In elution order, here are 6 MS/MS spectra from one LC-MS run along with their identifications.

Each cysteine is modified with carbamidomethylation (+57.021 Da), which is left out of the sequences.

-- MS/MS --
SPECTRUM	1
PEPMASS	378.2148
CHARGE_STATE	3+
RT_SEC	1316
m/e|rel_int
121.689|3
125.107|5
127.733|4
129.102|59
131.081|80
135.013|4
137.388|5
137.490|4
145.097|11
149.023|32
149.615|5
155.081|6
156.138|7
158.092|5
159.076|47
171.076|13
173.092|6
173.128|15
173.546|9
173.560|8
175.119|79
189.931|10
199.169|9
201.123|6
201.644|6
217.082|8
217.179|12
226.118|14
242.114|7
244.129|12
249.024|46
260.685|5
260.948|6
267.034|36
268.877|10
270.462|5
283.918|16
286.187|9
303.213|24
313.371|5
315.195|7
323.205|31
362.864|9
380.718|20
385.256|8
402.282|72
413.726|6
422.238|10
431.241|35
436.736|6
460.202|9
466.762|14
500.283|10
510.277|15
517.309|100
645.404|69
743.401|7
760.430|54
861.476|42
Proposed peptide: ISATDKDVKR
Est. probability: 0.99
Modified residues: none
Order not shown by the fragments: none
Peak labels: [(131.081, "internal SA-CO"), (145.097, "internal AT-CO"), (155.081, "internal AT-H2O"), (158.092, "y1-NH3"), (159.076, "internal SA"), (173.092, "internal AT"), (173.128, "a2"), (175.119, "y1"), (201.123, "b2"), (201.644, "y3(2+)"), (217.082, "internal TD"), (244.129, "internal DK"), (286.187, "y2-NH3"), (303.213, "y2"), (323.205, "y5(2+)"), (380.718, "y6(2+)"), (385.256, "y3-NH3"), (402.282, "y3"), (422.238, "y7-H2O(2+)"), (431.241, "y7(2+)"), (460.202, "internal TDKD"), (466.762, "y8(2+)"), (500.283, "y4-NH3"), (510.277, "y9(2+)"), (517.309, "y4"), (645.404, "y5"), (743.401, "y6-NH3"), (760.430, "y6"), (861.476, "y7")]

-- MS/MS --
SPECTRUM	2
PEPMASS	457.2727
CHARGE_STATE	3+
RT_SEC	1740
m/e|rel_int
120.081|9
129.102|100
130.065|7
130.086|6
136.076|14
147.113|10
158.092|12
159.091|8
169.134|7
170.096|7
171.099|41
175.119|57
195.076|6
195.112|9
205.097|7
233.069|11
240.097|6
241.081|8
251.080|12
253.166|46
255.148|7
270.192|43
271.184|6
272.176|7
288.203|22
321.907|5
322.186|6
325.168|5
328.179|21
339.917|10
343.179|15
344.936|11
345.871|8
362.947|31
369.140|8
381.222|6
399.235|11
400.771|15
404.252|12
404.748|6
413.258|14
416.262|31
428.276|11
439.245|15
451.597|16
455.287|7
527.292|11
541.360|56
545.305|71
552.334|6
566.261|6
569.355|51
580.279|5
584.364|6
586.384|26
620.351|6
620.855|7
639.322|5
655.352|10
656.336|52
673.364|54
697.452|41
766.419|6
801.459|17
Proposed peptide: LRWLKQEQLR
Est. probability: 0.99
Modified residues: none
Protein's organism: Homo sapiens
Order not shown by the fragments: L1-R2, W3-L4
Peak labels: [(158.092, "y1-NH3"), (159.091, "imm(W)"), (175.119, "y1"), (253.166, "b2-NH3"), (270.192, "b2"), (288.203, "y2"), (328.179, "y5-H2O(2+)"), (399.235, "y3-NH3"), (404.252, "b6-H2O(2+)"), (404.748, "b6-NH3(2+)"), (413.258, "b6(2+)"), (416.262, "y3"), (428.276, "a3"), (439.245, "b3-NH3"), (451.597, "precursor-NH3(3+)"), (527.292, "y4-H2O"), (541.360, "a4"), (545.305, "y4"), (552.334, "b4-NH3"), (569.355, "b4"), (584.364, "internal RWLK"), (620.351, "y9-NH3(2+)"), (620.855, "y9-NH3(2+) 13C"), (655.352, "y5-H2O"), (656.336, "y5-NH3"), (673.364, "y5"), (697.452, "b5"), (801.459, "y6")]

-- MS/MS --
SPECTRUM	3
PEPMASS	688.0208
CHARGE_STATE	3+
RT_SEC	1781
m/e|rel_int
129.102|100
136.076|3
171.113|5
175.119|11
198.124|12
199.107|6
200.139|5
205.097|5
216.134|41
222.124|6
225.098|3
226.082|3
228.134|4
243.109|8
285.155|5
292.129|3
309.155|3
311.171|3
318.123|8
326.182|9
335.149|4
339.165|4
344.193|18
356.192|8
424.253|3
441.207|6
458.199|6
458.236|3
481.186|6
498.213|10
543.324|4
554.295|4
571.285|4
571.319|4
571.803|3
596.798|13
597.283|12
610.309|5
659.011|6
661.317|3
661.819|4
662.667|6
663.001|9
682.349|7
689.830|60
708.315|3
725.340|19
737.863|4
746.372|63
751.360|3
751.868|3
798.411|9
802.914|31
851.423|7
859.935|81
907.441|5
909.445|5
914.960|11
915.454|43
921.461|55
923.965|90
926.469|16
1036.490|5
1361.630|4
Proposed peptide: SKQNLIGERDPVQVYCR
Est. probability: 0.99
Modified residues: only the fixed ones
Order not shown by the fragments: P11-V12
Peak labels: [(136.076, "imm(Y)"), (171.113, "internal IG"), (175.119, "y1"), (198.124, "b2-H2O"), (199.107, "b2-NH3"), (200.139, "internal NL-CO"), (216.134, "b2"), (228.134, "internal NL"), (243.109, "internal QN"), (318.123, "y2-NH3"), (326.182, "b3-H2O"), (335.149, "y2"), (344.193, "b3"), (356.192, "internal QNL"), (424.253, "internal PVQV"), (441.207, "b4-NH3"), (458.199, "internal GERD"), (458.236, "b4"), (481.186, "y3-NH3"), (498.213, "y3"), (543.324, "a5"), (554.295, "b5-NH3"), (571.319, "b5"), (596.798, "y9(2+)"), (597.283, "y4"), (659.011, "y16(3+)"), (661.317, "y10(2+)"), (661.819, "y10(2+) 13C"), (682.349, "precursor-NH3(3+)"), (689.830, "y11(2+)"), (708.315, "y5-NH3"), (725.340, "y5"), (737.863, "y12-NH3(2+)"), (746.372, "y12(2+)"), (802.914, "y13(2+)"), (851.423, "y14-NH3(2+)"), (859.935, "y14(2+)"), (914.960, "y15-H2O(2+)"), (915.454, "y15-NH3(2+)"), (921.461, "y7"), (923.965, "y15(2+)"), (1036.490, "y8"), (1361.630, "y11-NH3")]

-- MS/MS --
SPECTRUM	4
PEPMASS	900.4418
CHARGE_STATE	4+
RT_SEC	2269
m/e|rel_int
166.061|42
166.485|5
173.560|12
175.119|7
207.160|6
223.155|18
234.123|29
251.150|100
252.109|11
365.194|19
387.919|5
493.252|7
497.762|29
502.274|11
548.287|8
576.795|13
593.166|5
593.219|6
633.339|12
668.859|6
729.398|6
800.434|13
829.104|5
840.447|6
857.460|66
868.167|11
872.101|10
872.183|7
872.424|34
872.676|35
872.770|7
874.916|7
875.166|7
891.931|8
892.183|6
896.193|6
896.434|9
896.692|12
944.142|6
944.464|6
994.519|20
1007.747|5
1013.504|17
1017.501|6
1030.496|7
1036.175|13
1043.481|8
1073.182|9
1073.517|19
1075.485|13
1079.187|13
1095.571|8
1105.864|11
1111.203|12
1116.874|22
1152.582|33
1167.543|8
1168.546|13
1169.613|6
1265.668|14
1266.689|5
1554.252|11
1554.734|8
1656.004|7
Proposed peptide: IHNQGGYTDEFSVREDLMGLAIGTHGANIQQAR
Est. probability: 0.90
Modified residues: none
Order not shown by the fragments: I1-H2, G5-G19, N28-I29, Q30-A32
Peak labels: [(175.119, "y1"), (223.155, "a2"), (251.150, "b2"), (252.109, "internal HN"), (365.194, "b3"), (493.252, "b4"), (497.762, "y9(2+)"), (502.274, "y4"), (548.287, "y10(2+)"), (576.795, "y11(2+)"), (633.339, "y12(2+)"), (668.859, "y13(2+)"), (729.398, "y6"), (800.434, "y7"), (857.460, "y8"), (896.193, "precursor-NH3(4+)"), (994.519, "y9"), (1036.175, "y29(3+)"), (1075.485, "b19(2+)"), (1095.571, "y10"), (1116.874, "y31(3+)"), (1152.582, "y11"), (1167.543, "b21(2+)"), (1265.668, "y12")]

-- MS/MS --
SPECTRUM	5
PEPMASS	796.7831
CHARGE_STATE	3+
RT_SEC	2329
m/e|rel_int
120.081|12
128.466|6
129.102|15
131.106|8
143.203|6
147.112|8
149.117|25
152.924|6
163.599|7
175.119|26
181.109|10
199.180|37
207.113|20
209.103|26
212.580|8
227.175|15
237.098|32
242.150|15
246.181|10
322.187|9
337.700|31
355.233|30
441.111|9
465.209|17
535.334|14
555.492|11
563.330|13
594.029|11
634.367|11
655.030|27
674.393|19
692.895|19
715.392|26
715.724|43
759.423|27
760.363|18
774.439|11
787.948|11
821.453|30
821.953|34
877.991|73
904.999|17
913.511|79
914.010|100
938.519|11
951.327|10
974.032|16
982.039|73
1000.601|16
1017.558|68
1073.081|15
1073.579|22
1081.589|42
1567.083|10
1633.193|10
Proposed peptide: LLQAHALQELQLGALDETIRR
Est. probability: 0.90
Modified residues: none
Order not shown by the fragments: Q8-E9, L10-D16, E17-R20
Peak labels: [(175.119, "y1"), (181.109, "internal AH-CO"), (199.180, "a2"), (209.103, "internal AH"), (227.175, "b2"), (242.150, "internal LQ"), (322.187, "internal HAL"), (337.700, "y5(2+)"), (355.233, "b3"), (535.334, "a5"), (563.330, "b5"), (634.367, "b6"), (674.393, "y5"), (692.895, "y12(2+)"), (821.453, "y14(2+)"), (821.953, "y14(2+) 13C"), (877.991, "y15(2+)"), (904.999, "y16-NH3(2+)"), (913.511, "y16(2+)"), (914.010, "y16(2+) 13C"), (982.039, "y17(2+)"), (1017.558, "y18(2+)"), (1073.081, "y19-NH3(2+)"), (1073.579, "y19-NH3(2+) 13C"), (1081.589, "y19(2+)")]

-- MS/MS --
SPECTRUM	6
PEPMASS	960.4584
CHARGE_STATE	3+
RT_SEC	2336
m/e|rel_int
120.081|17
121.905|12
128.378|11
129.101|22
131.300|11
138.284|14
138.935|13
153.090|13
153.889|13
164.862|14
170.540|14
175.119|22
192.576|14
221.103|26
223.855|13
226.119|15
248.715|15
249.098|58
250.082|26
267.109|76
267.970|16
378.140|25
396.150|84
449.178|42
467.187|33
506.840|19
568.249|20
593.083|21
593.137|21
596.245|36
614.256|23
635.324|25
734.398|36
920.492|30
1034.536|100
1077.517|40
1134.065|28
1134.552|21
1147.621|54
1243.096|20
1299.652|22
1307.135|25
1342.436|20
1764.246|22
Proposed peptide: EHEAFLTTMEANDDKINSVVQFANR
Est. probability: 0.90
Modified residues: none
Order not shown by the fragments: E1-H2, L6-K15, S18-V19, Q21-N24
Peak labels: [(120.081, "imm(F)"), (175.119, "y1"), (249.098, "b2-H2O"), (267.109, "b2"), (378.140, "b3-H2O"), (396.150, "b3"), (449.178, "b4-H2O"), (467.187, "b4"), (596.245, "b5-H2O"), (614.256, "b5"), (635.324, "y5"), (734.398, "y6"), (920.492, "y8"), (1034.536, "y9"), (1147.621, "y10"), (1307.135, "y23(2+)")]

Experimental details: Enzyme: trypsin. Analysis was carried out on Orbitrap Fusion.